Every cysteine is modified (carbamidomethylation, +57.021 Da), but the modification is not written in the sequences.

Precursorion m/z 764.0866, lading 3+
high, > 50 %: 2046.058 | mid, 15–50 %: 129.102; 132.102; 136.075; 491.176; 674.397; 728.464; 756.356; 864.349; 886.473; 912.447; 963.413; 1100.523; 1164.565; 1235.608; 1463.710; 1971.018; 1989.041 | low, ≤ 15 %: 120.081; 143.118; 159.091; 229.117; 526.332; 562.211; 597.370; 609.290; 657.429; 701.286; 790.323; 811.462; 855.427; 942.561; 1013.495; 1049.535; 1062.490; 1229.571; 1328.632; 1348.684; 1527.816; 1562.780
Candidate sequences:
  AYVRLAPDYDALDVANKIGII - 0.99
PTMs: none
Theoretical neutral mass: 2289.2369 Da
Matched intensity: 66%
Backbone bonds with an ion: 12 of 20
Organism: Mus musculus
Order not shown by the fragments: A1-A6, P7-D8, N16-I18
Annotated peaks:
132.102 y(1)+
657.429 y(6)+
728.464 y(7)+
942.561 y(9)+
674.397 b(6)+
886.473 b(8)+
1049.535 b(9)+
1164.565 b(10)+
1235.608 b(11)+
1348.684 b(12)+
1463.710 b(13)+
1562.780 b(14)+
1989.041 b(18)+
2046.058 b(19)+
1971.018 b(18)-H2O+
229.117 LD internal
491.176 PDYD internal
562.211 PDYDA internal
136.075 Imm-Y
Probable co-eluting peptide: WGEAGAEYVVESTGVFTTMEK (3+), giving y(5)+ 609.290, b(7)+ 701.286, y(6)+ 756.356, y(7)+ 855.427, b(8)+ 864.349, y(8)+ 912.447, b(9)+ 963.413, y(9)+ 1013.495, b(10)+ 1062.490, y(10)+ 1100.523, y(11)+ 1229.571, y(12)+ 1328.632

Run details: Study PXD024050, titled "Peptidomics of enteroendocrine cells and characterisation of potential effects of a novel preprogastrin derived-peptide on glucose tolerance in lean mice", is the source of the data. Organism: Mus musculus. Enzyme used for proteolysis: trypsin. The instrument was Q Exactive.